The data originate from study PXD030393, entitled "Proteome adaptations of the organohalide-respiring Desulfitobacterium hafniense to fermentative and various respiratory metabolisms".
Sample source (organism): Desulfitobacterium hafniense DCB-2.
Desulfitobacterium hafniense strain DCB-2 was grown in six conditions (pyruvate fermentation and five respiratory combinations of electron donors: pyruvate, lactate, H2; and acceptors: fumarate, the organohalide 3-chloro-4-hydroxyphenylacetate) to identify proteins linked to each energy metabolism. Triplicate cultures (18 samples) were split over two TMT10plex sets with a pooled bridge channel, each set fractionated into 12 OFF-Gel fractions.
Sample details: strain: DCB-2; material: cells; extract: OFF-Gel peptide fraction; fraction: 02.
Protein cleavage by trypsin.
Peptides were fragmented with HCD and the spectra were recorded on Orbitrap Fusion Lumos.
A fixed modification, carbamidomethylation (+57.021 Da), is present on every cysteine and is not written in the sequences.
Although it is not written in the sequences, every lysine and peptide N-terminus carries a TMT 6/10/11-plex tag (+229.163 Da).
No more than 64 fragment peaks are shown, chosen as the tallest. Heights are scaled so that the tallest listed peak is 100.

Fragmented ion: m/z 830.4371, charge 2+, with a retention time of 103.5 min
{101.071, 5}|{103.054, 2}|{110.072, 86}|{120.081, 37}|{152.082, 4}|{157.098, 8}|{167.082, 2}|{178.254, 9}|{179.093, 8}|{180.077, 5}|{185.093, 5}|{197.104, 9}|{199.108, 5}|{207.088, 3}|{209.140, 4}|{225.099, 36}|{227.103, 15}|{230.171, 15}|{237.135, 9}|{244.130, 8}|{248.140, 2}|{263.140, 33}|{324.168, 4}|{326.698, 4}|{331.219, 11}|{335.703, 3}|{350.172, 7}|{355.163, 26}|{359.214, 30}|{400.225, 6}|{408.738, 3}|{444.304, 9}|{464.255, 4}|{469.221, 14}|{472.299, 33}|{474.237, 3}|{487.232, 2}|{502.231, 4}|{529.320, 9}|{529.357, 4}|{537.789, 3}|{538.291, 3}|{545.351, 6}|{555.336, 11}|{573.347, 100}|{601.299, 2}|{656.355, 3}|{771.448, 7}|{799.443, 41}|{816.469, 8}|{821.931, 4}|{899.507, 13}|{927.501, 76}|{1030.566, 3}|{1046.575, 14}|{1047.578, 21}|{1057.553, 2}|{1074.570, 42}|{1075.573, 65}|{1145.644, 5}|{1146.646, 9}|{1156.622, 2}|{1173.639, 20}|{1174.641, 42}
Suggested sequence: EITPEQFVHSPF
How sure: very strong, 99%
Other possibilities: none found
PTMs: only the fixed ones
Formula: C75[13C]4H115N16[15N]O22
Monoisotopic mass: 1658.8507 Da
Matched intensity: 76%
From protein: Flavin reductase like domain-containing protein (Dhaf_2545, B8FV63)
Residues: 6-17
Taxon: Desulfitobacterium hafniense
Measured neutral mass: 1658.860 Da
Order not shown by the fragments: P4-E5, P11-F12
Ion assignments:
mz,ion
101.07,Imm-Q
110.07,Imm-H
120.08,Imm-F
157.10,int. SP-28
167.08,int. SP-18
185.09,int. SP
197.10,int. HS-28
199.11,int. TP
207.09,int. HS-18
209.14,int. VH-28
225.10,int. HS
227.10,int. PE
230.17,whole tag
237.14,int. VH
263.14,y2
324.17,int. VHS
331.22,a1
350.17,y3
355.16,int. PEQ
359.21,b1
444.30,a2
469.22,y4-18
472.30,b2
487.23,y4
502.23,int. PEQF
545.35,a3
555.34,b3-18
573.35,b3
601.30,int. PEQFV
771.45,a5
799.44,b5
899.51,a6
927.50,b6
1046.58,a7
1057.55,b7-17
1074.57,b7
1145.64,a8
1156.62,b8-17
1173.64,b8